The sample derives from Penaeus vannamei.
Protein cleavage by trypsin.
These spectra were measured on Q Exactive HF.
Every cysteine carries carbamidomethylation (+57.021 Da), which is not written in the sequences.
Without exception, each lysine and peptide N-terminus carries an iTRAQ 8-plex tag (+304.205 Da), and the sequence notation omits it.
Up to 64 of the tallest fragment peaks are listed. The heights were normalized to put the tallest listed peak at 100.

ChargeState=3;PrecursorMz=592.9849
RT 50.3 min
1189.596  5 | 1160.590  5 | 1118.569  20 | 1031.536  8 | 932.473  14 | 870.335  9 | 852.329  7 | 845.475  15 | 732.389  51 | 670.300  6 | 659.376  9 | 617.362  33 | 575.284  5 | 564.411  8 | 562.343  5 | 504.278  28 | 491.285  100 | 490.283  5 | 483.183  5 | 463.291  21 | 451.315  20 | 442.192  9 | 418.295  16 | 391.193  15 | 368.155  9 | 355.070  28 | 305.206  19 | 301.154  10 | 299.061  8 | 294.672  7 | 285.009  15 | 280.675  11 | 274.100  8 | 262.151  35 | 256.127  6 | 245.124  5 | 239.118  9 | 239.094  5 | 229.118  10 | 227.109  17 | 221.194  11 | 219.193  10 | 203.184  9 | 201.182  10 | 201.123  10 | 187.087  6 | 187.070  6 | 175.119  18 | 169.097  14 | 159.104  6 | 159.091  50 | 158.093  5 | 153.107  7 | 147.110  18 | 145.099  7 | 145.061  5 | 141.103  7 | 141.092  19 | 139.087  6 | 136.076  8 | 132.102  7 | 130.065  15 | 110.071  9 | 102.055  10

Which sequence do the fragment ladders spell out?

Given a precursor m/z of 592.9849 and a charge of 3+, the neutral mass equals 1775.933 Da.

y series (read from the C-terminus; start 19.018, water plus a proton):
y1 175.119: +156.101 = R
y2 262.151: +87.032 = S
y3 391.193: +129.042 = E
y4 504.278: +113.085 = L/I
y5 617.362: +113.084 = L/I
y6 732.389: +115.027 = D
y7 845.475: +113.086 = L/I
y ion 1031.536: +186.061 = maybe W, or A + D, or E + G; order not shown
y ion 1118.569: +87.033 = S
y ion 1189.596: +71.027 = A
Last y ion to MH+: 587.34 = maybe P + W, after taking off the terminal +304.21; order not shown

Here is the b series, read from the N-terminus and starting from a proton (1.007):
b ion 659.376: +658.369 = a stretch of undetermined residues
b ion 932.473: +273.097 = maybe C(+57.02) + L/I, or S + W; order not shown
b ion 1160.590: +228.117 = maybe D + L/I, or E + V; order not shown

These steps get as far as [587.34 Da]AS[186.061 Da]LDLLESR, leaving the gaps open. Any L could be I.

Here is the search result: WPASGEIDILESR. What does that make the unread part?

- [+304.2054]-WP: calculated 587.337, observed 587.34
- GE: calculated 186.064, observed 186.061
Peptide mass: 1775.936 Da (calculated).

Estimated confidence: confident
Assignments: {"y6+": 732.389, "immonium W": 159.091, "y2+": 262.151, "y5+": 617.362, "y4+": 504.278, "y10+": 1118.569, "y1+": 175.119, "y7+": 845.475, "y3+": 391.193, "b6+": 932.473, "PA internal": 169.097, "immonium E": 102.055, "ID internal": 229.118, "ID-CO internal": 201.123, "PASGE internal": 442.192, "b3+": 659.376, "y9+": 1031.536, "PA-CO internal": 141.103, "PAS internal": 256.127, "GE internal": 187.070, "SG internal": 145.061, "y1-NH3+": 158.093, "y2-NH3+": 245.124, "y11+": 1189.596, "b8+": 1160.590}